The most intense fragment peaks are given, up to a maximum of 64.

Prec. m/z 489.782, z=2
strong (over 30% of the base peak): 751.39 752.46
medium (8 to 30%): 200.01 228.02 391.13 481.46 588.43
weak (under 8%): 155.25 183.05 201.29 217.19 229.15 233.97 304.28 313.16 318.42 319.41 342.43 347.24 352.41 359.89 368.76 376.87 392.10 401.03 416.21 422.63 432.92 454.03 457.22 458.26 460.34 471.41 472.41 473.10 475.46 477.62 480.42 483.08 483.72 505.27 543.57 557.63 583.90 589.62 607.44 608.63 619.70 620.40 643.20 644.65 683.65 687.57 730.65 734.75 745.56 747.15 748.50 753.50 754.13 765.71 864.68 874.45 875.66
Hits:
* NIYLQLSK, probability 0.99
Chemical formula: C45H75N11O13
Calculated monoisotopic mass: 977.5546 Da
Share of listed intensity explained: 64%
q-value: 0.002
From protein: RecQ-like DNA helicase BLM (BLM, P54132)
Protein positions: 748-755
Measured neutral mass: 977.549 Da
Order taken from the database: L6-K8
Ions assigned: 347.24 -> y3, 475.46 -> y4, 588.43 -> y5, 751.39 -> y6, 432.92 -> y7^2, 228.02 -> b2, 391.13 -> b3, 458.26 -> y4-NH3, 200.01 -> a2, 392.10 -> b3 isotope, 589.62 -> y5 isotope, 752.46 -> y6 isotope

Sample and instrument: The analysed material came from Homo sapiens. Enzyme: trypsin. The spectra come from LTQ Orbitrap Velos, and fragmentation was by CID. Fragment tolerance: 0.5 m/z.